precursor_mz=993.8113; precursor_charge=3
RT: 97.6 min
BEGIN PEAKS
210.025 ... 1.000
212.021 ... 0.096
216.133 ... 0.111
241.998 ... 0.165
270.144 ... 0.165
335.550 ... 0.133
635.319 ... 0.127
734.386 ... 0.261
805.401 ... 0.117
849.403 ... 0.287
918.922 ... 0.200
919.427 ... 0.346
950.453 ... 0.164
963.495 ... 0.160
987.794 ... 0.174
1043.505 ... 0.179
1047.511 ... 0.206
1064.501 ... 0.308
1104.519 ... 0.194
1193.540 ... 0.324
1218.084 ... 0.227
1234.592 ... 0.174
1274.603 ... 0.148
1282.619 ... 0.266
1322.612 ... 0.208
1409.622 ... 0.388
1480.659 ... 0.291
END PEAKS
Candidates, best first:
#1 SSLQENLDLKDKQASEENTDVETVMR: good, 90%
Calculated mass: 2978.4139 Da | Precursor mass error: -0.6 ppm | Protein match: Supervillin (Svil, Q8K4L3) | Residues: 983-1008 | Species: Mus musculus | Precursor neutral mass: 2978.412 Da | Order not fixed by the main ion series: S1-Q4, N6-L7, D8-Q13, E22-R26
Annotation:
BEGIN PEAKS
210.025 ... 1.000 <?>
212.021 ... 0.096 <?>
216.133 ... 0.111 <?>
241.998 ... 0.165 <?>
270.144 ... 0.165 <b3-H2O>
335.550 ... 0.133 <?>
635.319 ... 0.127 <y5>
734.386 ... 0.261 <y6>
805.401 ... 0.117 <?>
849.403 ... 0.287 <y7>
918.922 ... 0.200 <?>
919.427 ... 0.346 <?>
950.453 ... 0.164 <y8>
963.495 ... 0.160 <?>
987.794 ... 0.174 <precursor-H2O³⁺>
1043.505 ... 0.179 <?>
1047.511 ... 0.206 <?>
1064.501 ... 0.308 <y9>
1104.519 ... 0.194 <y19²⁺>
1193.540 ... 0.324 <y10>
1218.084 ... 0.227 <y21²⁺>
1234.592 ... 0.174 <?>
1274.603 ... 0.148 <?>
1282.619 ... 0.266 <y22²⁺>
1322.612 ... 0.208 <y11>
1409.622 ... 0.388 <y12>
1480.659 ... 0.291 <y13>
END PEAKS

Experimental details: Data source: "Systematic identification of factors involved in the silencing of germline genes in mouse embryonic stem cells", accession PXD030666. The sample analysed here came from Mus musculus. Sample conditions: material: embryonic stem cells; genotype: Usp7 knockout; treatment: anti-USP7 immunoprecipitation; extract: USP7 immunoprecipitate. Digested with trypsin. These spectra were measured on Q Exactive Plus.